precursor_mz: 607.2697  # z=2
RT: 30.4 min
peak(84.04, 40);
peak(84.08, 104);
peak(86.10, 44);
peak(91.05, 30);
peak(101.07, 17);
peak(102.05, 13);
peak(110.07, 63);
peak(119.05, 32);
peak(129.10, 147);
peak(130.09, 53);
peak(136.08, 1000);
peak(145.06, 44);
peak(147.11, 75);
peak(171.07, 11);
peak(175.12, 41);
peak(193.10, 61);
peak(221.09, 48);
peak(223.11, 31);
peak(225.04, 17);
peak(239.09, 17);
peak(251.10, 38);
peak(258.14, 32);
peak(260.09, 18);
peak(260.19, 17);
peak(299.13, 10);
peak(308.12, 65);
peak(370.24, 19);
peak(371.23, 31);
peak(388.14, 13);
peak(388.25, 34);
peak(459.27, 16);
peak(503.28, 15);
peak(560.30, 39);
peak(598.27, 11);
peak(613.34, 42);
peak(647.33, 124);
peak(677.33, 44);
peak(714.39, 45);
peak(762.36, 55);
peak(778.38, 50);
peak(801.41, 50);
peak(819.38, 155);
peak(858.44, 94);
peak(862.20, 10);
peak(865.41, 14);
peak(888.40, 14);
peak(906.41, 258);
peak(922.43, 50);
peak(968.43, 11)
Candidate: SGYSGDSGDQLK
P(correct): 0.99
Runners-up: -
Mods: none
Elemental formula: C49H76N14O22
Monoisotopic mass: 1212.5259 Da
Error: -0.8 ppm
Intensity explained: 79%
Bond coverage: 10 of 11
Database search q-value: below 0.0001
Protein: Mitochondrial inner membrane protease ATP23 (MEDL_23764, A0A8S3RN14)
Taxon: Mytilus edulis
Neutral mass: 1212.525 Da
Stretches of unproven order: S1-G2
Ions assigned: imm(Q-17) = 84.04, imm(K-17) = 84.08, imm(L/I) = 86.10, imm(Q) = 101.07, y1-18 = 129.10, y1-17 = 130.09, imm(Y) = 136.08, b2 = 145.06, y1 = 147.11, internal GY-28 = 193.10, internal GY = 221.09, internal YS-28 = 223.11, internal YS = 251.10, internal SGD = 260.09, y2 = 260.19, b3 = 308.12, y3-18 = 370.24, y3-17 = 371.23, internal SGDQ = 388.14, y3 = 388.25, y4 = 503.28, y5 = 560.30, precursor-18^2+ = 598.27, y6 = 647.33, y7 = 762.36, y8 = 819.38, y9-18 = 888.40, y9 = 906.41

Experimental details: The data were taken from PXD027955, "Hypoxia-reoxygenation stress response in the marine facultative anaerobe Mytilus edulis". Derived from Mytilus edulis. Recorded for this sample: material: digestive gland mitochondria; extract: phosphoprotein enrichment; treatment: hypoxia-reoxygenation (10 min anoxia, 15 min reoxygenation). Peptides were produced with trypsin as the protease. Note that the instrument was Q Exactive.